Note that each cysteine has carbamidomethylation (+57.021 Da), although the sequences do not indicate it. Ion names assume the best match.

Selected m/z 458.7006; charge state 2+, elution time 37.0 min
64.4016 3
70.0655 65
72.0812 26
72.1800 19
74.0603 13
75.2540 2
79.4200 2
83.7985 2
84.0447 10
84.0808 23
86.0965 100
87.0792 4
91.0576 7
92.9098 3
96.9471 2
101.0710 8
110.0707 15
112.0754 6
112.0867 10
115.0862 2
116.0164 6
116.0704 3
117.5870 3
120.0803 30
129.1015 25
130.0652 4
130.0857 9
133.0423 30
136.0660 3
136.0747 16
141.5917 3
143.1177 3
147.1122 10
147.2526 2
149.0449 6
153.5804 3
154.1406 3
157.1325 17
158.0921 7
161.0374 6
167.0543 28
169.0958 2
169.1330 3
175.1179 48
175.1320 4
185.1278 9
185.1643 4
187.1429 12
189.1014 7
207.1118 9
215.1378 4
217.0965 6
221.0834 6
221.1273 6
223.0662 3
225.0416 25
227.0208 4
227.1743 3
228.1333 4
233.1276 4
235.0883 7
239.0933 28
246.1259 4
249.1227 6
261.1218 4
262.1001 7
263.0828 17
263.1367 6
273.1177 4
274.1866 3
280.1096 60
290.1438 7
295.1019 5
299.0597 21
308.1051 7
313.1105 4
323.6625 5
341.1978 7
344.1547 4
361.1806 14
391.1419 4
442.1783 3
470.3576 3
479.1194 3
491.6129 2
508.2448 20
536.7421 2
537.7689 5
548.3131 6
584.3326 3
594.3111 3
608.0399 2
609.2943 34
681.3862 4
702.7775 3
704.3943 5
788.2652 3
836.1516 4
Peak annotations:
mz,ion
280.1096,a2
175.1179,y1
609.2943,y5
120.0803,imm(F)
133.0423,a1
508.2448,y4
361.1806,y3
74.0603,imm(T)
112.0867,imm(R-17)
158.0921,y1-17
308.1051,b2
290.1438,y2
273.1177,y2-17
391.1419,b3-18
344.1547,y3-17
Top candidate: CFTFADR
Match confidence: 99%
Close rivals: n/a
PTMs: only the fixed ones
Molecular formula: C40H57N11O12S
Monoisotopic mass: 915.3909 Da
Cleavages seen: 5 of 6
Measured neutral mass: 915.387 Da
Order not shown by the fragments: C1-F2

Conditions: Sample species: Nitrospira moscoviensis. Sample conditions: run type: fraction series; strain: M-1; genome: NZ_CP011801.1; material: cells; medium: NOB mineral salts medium with nitrite; setting: membrane bioreactor, steady state; extract: soluble protein fraction, high pH reversed-phase fractionated; fraction: high pH fraction 4. Enzyme used for proteolysis: trypsin. Analysis was carried out on Q Exactive.